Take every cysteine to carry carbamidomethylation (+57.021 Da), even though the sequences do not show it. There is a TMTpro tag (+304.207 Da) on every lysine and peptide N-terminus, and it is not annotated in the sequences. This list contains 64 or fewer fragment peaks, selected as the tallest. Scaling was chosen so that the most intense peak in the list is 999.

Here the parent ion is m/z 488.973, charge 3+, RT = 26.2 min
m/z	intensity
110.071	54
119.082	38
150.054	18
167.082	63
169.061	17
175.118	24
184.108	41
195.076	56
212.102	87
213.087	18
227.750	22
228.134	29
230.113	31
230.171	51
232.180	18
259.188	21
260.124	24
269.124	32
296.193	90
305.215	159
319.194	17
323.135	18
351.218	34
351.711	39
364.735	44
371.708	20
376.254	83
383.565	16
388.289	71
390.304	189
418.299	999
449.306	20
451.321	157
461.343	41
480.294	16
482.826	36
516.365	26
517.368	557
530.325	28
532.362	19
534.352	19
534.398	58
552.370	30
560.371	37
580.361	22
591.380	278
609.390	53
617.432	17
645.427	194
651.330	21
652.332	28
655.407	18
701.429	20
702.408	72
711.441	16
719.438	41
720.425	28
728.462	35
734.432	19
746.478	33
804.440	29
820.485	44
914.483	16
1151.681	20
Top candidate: not identified
Observed mass: 1463.897 Da

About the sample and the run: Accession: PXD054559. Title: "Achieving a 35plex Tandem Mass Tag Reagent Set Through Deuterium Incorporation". Sample from Homo sapiens. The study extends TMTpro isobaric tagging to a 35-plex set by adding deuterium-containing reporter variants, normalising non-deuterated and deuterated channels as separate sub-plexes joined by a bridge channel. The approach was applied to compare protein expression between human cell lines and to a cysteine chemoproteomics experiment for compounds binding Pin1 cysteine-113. Sample details: material: cells. The proteins underwent trypsin digestion. Precursors were fragmented using HCD.